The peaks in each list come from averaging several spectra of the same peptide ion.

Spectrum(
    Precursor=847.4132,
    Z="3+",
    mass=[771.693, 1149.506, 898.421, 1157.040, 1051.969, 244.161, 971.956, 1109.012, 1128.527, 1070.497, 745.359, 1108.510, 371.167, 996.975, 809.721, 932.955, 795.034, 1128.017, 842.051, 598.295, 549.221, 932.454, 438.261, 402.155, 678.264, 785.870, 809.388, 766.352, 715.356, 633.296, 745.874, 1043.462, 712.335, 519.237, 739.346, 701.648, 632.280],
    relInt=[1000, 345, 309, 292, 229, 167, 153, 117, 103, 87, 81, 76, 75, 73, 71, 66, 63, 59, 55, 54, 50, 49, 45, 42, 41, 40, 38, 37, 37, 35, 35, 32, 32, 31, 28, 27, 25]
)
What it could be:
- GGIPIC[Carbamidomethyl]FPQFGTHGNLEQHGFAR: 90%
PTMs: carbamidomethylation on C6 | Formula: C114H166N34O31S | Share of listed intensity explained: 69%
Ions assigned: y6 (715.36); y10 (1128.53); y11++ (633.30); y13++ (712.34); y14++ (785.87); y16++ (898.42); y17++ (971.96); y18++ (1051.97); y19++ (1108.51); y20++ (1157.04); y20+++ (771.69); y21+++ (809.39); b5 (438.26); b6 (598.30); b7 (745.36); y18-NH3++ (1043.46); int. PIC[Carbamidomethyl] (371.17); y21+++ iso1 (809.72); y19++ iso1 (1109.01)

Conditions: Organism: Zea mays. Fragment ions were generated by CID.